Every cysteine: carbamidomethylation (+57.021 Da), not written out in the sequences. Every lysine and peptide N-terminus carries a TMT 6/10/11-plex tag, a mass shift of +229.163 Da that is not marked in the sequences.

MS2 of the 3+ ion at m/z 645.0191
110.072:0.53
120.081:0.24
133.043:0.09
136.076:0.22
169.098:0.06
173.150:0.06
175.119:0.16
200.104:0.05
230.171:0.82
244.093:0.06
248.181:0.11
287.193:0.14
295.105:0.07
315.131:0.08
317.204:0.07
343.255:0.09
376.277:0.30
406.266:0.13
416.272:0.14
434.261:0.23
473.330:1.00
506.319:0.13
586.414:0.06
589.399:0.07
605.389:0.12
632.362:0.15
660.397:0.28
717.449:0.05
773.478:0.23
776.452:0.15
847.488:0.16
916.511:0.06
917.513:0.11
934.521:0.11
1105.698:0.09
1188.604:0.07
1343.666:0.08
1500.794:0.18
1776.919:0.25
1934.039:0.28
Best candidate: GFPTICYFEKGR (secure, 99%)
Mods: only the fixed ones; Elemental formula: C84[13C]8H139N19[15N]2O22S; Calculated monoisotopic mass: 1932.0333 Da; Mass error: +1.1 ppm; Share of listed intensity explained: 32%; Backbone bonds with an ion: 6 of 11; Source protein: Protein disulfide-isomerase A5 (PDIA5, Q14554); Protein positions: 226-237; Species: Homo sapiens
Ions assigned:
110.072:0.53 (unknown)
120.081:0.24 (immonium F)
133.043:0.09 (immonium C(cam))
136.076:0.22 (immonium Y)
169.098:0.06 (unknown)
173.150:0.06 (unknown)
175.119:0.16 (y1)
200.104:0.05 (unknown)
230.171:0.82 (tag ion)
244.093:0.06 (unknown)
248.181:0.11 (unknown)
287.193:0.14 (b1)
295.105:0.07 (unknown)
315.131:0.08 (unknown)
317.204:0.07 (unknown)
343.255:0.09 (unknown)
376.277:0.30 (unknown)
406.266:0.13 (a2)
416.272:0.14 (unknown)
434.261:0.23 (b2)
473.330:1.00 (unknown)
506.319:0.13 (unknown)
586.414:0.06 (unknown)
589.399:0.07 (y3)
605.389:0.12 (unknown)
632.362:0.15 (b4)
660.397:0.28 (unknown)
717.449:0.05 (unknown)
773.478:0.23 (unknown)
776.452:0.15 (unknown)
847.488:0.16 (unknown)
916.511:0.06 (unknown)
917.513:0.11 (unknown)
934.521:0.11 (unknown)
1105.698:0.09 (unknown)
1188.604:0.07 (y7)
1343.666:0.08 (unknown)
1500.794:0.18 (unknown)
1776.919:0.25 (unknown)
1934.039:0.28 (unknown)

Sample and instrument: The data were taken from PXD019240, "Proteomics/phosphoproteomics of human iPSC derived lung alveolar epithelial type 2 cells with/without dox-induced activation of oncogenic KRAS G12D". The sample was obtained from Homo sapiens. Conditions of this sample: strain: iPSC line with NKX2-1 GFP and SFTPC tdTomato reporters; material: iPSC-derived alveolar epithelial type 2 cells; genotype: doxycycline-inducible KRAS G12D in AAVS1; extract: whole proteome; tmt mix: doxycycline vs vehicle. Cleaved with trypsin. Source instrument: Q Exactive HF-X. Fragments with a clear isotope pattern were recalculated as singly charged ions.